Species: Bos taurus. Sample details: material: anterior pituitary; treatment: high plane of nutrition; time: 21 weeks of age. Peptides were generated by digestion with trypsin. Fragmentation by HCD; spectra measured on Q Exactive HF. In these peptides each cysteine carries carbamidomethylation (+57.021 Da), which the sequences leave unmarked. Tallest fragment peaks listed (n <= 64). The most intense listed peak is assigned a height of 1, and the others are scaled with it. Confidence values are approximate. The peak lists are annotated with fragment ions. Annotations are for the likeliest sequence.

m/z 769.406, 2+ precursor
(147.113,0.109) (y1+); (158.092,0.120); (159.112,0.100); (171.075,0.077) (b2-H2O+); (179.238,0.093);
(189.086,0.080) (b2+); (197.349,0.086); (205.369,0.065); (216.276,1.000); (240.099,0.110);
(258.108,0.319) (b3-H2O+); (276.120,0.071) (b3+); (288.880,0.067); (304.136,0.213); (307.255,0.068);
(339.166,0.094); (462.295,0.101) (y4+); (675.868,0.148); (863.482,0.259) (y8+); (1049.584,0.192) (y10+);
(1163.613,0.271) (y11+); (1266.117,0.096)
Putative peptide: TSSVNSVNTSVTTIK
Chance of being right: 99%
Close rivals: none
Chemical formula: C63H112N18O26; Matched intensity: 40%; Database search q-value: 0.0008; From protein: Golgin subfamily A member 5 (GOLGA5, A5D7A5); Species: Bos taurus; Precursor neutral mass: 1536.797 Da; Residues the ladder does not order: T1-S2, S6-V7, N8-V11, T12-I14